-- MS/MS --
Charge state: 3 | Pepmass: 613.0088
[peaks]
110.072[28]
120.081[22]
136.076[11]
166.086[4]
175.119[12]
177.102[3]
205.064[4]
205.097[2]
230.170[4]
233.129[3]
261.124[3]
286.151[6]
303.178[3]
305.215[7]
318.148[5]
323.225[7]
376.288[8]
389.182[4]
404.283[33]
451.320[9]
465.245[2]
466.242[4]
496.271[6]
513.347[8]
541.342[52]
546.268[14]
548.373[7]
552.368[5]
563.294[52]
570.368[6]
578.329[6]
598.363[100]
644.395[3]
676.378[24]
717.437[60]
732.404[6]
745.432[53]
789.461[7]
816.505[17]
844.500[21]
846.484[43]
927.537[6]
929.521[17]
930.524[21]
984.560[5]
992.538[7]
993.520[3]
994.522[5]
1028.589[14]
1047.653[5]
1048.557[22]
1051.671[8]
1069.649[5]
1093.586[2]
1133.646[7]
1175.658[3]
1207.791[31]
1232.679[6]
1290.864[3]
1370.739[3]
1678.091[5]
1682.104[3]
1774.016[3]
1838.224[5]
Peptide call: (tmtpro)-VHGFVM(ox)GLLPYQR, almost certain, 99%
Elemental formula: C79[13C]7H134N20[15N]2O20S | Calculated monoisotopic mass: 1836.0041 Da | Precursor mass error: +0.3 ppm | Explained intensity: 81% | Source protein: Transferrin receptor protein 1 (TFRC, A0A9F2WJE5) | Location: 627-639 | Protein's organism: Python bivittatus | Order not shown by the fragments: none
Peak assignments: y1 +R 175.119; y2 +Q 303.178; y3 +Y 466.242; y4 +P 563.294; y5 +L 676.378; y6 +L 789.461; y7 +G 846.484; y8 +M(ox) 993.520; b1 +(tmtpro)-V 404.283; b2 +H 541.342; b3 +G 598.363; b4 +F 745.432; b5 +V 844.500; b6 2+ +M(ox) 496.271; b7 +G 1048.557; y2-NH3 286.151; y4-NH3 546.268; y8-CH4SO 929.521; y9-CH4SO 1028.589; y10-CH4SO 1175.658; y11-CH4SO 1232.679; b6-CH4SO 927.537; b7-CH4SO 984.560; a1 376.288; a2 513.347; a3 570.368; a4 717.437; a5 816.505; int. GF-CO 177.102; int. M(ox)G 205.064; int. GF 205.097; int. PY-CO 233.129; int. PY 261.124; int. M(ox)GL 318.148; int. PYQ 389.182; Imm-H 110.072; Imm-F 120.081; Imm-Y 136.076; tag ion 305.215

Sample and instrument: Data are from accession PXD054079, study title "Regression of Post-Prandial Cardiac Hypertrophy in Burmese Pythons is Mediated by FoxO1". Species: Python bivittatus. Sample details: material: heart ventricle tissue; mixed: pooled feeding timepoints (TMT multiplex). Proteins were digested with trypsin. Instrument for these spectra: Q Exactive HF-X. Where isotope peaks gave a fragment's charge, it was converted to its singly charged m/z.